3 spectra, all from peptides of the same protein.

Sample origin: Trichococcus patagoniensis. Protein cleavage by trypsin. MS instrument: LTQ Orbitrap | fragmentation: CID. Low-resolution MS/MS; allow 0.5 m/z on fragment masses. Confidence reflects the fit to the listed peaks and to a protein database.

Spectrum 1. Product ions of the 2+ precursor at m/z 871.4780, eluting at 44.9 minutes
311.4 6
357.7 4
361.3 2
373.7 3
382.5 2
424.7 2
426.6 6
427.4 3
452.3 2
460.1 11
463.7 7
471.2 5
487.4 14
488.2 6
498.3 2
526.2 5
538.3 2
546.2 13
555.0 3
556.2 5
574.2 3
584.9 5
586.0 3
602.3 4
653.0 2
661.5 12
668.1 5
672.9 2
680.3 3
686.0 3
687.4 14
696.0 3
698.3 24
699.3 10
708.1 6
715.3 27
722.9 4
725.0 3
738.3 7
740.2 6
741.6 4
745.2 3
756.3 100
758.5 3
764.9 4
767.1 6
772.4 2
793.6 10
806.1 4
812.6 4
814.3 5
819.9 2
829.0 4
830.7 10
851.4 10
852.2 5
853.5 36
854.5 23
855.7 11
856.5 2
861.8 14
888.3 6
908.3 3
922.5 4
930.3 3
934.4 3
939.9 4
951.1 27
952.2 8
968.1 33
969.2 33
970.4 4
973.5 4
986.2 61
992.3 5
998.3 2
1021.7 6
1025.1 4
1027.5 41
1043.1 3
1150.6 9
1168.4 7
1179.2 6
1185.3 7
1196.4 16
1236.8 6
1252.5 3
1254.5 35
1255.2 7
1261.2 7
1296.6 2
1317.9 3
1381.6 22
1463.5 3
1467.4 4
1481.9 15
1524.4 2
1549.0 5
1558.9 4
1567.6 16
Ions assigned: [(546.2, "y(4)"), (756.3, "y(6)"), (1027.5, "y(9)"), (1254.5, "y(11)"), (1481.9, "y(13)"), (602.3, "b(5)"), (715.3, "b(6)"), (772.4, "b(7)"), (986.2, "b(9)"), (1196.4, "b(11)"), (1381.6, "b(13)"), (1567.6, "b(14)"), (738.3, "y(6)-H2O"), (851.4, "y(7)-H2O"), (698.3, "b(6)-NH3"), (460.1, "a(4)"), (574.2, "a(5)"), (687.4, "a(6)"), (699.3, "b(6)-NH3 iso1")]
Assignment: IM(+15.99)NINLGTLPIGQWR
ID confidence: 99%

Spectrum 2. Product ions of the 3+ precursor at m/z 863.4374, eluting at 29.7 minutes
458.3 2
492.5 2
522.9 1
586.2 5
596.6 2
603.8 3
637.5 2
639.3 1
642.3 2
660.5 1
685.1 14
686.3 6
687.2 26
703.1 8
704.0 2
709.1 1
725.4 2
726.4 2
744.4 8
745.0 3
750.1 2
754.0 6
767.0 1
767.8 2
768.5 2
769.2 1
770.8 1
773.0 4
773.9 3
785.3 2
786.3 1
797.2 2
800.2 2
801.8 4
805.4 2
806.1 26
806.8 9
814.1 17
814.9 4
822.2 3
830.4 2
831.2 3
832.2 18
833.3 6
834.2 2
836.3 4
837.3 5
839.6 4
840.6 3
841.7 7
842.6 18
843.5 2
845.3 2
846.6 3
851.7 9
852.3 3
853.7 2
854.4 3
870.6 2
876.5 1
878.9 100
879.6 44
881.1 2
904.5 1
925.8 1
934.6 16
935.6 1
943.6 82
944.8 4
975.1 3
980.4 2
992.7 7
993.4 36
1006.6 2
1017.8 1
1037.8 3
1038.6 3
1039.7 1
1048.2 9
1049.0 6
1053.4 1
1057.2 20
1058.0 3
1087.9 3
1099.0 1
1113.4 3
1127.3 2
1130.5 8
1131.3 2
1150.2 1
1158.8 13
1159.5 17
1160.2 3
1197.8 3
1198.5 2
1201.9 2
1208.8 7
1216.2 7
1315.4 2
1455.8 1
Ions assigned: [(687.2, "y(12)²⁺"), (744.4, "y(13)²⁺"), (801.8, "y(14)²⁺"), (878.9, "y(16)²⁺"), (943.6, "y(17)²⁺"), (993.4, "y(18)²⁺"), (1057.2, "y(19)²⁺"), (1130.5, "y(20)²⁺"), (1159.5, "y(21)²⁺"), (806.1, "y(22)³⁺"), (703.1, "b(7)"), (832.2, "b(8)"), (842.6, "b(16)²⁺"), (685.1, "b(7)-H2O"), (814.1, "b(8)-H2O"), (934.6, "y(17)-H2O²⁺ or y(17)-NH3²⁺"), (704.0, "b(7) iso1"), (814.9, "b(8)-H2O iso1"), (833.3, "b(8) iso1")]
Assignment: ATVGM(+15.99)QVEPGDDVRVNGNQIFVAR
ID confidence: 99%

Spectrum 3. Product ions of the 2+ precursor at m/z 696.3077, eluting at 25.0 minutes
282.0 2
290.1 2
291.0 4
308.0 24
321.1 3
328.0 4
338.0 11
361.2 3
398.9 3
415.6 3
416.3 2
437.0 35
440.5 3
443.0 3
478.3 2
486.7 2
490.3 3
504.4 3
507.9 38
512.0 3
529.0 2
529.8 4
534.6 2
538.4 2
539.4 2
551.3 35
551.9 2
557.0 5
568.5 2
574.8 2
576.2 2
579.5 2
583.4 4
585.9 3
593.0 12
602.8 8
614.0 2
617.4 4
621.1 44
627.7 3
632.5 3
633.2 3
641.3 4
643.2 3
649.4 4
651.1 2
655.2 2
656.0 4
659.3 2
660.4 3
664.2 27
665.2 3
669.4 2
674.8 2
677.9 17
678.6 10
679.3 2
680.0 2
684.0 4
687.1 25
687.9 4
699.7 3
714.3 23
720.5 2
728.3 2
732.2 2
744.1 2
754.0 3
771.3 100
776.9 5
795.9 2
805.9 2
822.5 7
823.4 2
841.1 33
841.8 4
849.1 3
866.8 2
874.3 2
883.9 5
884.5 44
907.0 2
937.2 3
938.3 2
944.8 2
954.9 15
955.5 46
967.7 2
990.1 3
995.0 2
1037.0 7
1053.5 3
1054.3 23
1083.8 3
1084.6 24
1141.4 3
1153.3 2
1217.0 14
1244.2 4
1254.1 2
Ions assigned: [(338.0, "y(2)"), (551.3, "y(4)"), (714.3, "y(5)"), (771.3, "y(6)"), (884.5, "y(7)"), (955.5, "y(8)"), (1084.6, "y(9)"), (308.0, "b(2)"), (507.9, "b(4)"), (621.1, "b(5)"), (677.9, "b(6)"), (841.1, "b(7)"), (1054.3, "b(9)"), (321.1, "y(2)-NH3"), (437.0, "b(3) or y(3)"), (687.1, "parent-H2O²⁺")]
Assignment: M(+15.99)C(+57.02)EALGYNVYR
ID confidence: 99%

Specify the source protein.
Pseudouridine synthase (C8U37_11830, A0A2T5IEI8).

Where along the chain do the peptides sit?
ATVGMQVEPGDDVRVNGNQIFVAR (34-57), MCEALGYNVYR (184-194), IMNINLGTLPIGQWR (200-214).

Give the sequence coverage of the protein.
The protein has 235 residues and they cover 50 of them (21%).